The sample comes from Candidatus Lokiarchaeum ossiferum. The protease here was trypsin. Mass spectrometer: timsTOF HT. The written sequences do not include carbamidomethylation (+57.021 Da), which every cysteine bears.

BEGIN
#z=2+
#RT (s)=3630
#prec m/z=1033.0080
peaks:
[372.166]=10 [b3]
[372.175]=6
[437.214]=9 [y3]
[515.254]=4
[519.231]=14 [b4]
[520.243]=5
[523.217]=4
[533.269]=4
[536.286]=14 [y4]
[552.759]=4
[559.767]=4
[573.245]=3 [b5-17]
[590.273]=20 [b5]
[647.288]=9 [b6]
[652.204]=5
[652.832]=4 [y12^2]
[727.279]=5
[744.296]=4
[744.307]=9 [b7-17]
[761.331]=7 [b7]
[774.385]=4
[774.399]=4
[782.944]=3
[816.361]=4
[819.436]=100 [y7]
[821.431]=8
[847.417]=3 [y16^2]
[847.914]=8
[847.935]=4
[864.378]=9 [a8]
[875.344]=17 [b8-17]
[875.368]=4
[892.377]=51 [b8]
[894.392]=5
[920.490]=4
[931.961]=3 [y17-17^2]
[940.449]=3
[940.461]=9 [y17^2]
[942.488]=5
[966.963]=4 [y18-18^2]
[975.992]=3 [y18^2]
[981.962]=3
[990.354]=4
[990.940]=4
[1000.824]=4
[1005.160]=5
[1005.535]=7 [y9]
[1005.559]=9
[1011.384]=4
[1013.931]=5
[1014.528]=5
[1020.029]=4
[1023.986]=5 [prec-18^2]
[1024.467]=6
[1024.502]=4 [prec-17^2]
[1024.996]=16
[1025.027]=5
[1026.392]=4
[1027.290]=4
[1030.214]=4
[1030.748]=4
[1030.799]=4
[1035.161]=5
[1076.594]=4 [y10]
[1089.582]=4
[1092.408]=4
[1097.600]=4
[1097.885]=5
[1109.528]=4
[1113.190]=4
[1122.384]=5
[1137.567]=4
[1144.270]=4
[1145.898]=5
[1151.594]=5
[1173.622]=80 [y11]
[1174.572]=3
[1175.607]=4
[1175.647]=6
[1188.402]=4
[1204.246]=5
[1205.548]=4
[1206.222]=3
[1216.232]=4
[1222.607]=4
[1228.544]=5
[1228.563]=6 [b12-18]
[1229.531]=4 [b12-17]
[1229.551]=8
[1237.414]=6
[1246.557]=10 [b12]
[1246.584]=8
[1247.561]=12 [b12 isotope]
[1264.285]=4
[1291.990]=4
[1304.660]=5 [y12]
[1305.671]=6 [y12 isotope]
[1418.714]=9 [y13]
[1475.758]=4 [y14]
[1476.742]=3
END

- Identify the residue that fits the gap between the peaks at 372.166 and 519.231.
  The two peaks differ by 147.065; this matches phenylalanine (F), residue mass 147.068.

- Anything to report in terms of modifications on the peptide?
  None to report.

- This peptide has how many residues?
  19 residues.

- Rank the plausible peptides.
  {"NAWFAGNMPASVPSVVFDR": "confident"}

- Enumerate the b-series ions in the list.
  b3, b4, b5, b6, b7, b8 and b12.